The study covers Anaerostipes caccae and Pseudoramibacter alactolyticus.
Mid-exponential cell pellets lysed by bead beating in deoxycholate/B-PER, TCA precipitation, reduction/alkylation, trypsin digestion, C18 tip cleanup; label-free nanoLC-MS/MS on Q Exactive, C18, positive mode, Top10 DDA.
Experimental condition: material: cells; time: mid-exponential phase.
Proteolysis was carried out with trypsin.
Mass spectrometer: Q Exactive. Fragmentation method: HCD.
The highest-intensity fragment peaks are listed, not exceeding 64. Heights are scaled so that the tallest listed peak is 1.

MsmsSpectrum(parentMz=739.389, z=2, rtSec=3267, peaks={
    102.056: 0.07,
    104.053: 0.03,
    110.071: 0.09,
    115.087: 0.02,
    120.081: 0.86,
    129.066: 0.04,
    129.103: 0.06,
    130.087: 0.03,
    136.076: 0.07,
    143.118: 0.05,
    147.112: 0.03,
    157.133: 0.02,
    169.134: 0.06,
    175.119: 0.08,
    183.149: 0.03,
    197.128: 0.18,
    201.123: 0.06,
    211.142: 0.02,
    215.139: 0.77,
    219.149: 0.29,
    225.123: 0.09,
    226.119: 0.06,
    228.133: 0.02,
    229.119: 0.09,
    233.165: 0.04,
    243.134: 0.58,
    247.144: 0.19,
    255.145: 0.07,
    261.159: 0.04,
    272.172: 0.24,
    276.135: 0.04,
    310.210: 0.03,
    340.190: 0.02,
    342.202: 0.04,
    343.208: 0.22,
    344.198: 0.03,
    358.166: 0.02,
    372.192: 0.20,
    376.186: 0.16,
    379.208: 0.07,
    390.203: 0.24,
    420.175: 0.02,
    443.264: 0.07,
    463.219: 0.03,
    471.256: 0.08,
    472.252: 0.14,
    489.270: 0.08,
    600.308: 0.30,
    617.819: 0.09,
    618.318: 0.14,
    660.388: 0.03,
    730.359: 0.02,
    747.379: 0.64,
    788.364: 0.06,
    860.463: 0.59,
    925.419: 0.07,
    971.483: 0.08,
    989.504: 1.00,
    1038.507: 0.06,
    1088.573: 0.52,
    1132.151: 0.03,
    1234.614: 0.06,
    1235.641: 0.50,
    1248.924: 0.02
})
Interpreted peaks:
175.119  y1
272.172  y2
343.208  y3
472.252  y4
600.308  y5
747.379  y6
860.463  y7
989.504  y8
1088.573  y9
1235.641  y10
243.134  b2
390.203  b3
489.270  b4
618.318  b5
255.145  y2-17
225.123  b2-18
372.192  b3-18
471.256  b4-18
102.056  a1
215.139  a2
201.123  int(VE-28)
219.149  int(FV-28)
229.119  int(VE)
233.165  int(IF-28)
247.144  int(FV)
261.159  int(IF)
276.135  int(FQ)
342.202  int(VEL)
376.186  int(FVE)
120.081  F immonium
Best match: EIFVELFQEAPR
Confidence in the match: secure, 99%
Alternatives: none
Chemical formula: C69H104N16O20 | Bonds covered: 10 of 11 | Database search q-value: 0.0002 | Organism: Anaerostipes caccae | Neutral mass: 1476.763 Da | Order taken from the database: E1-I2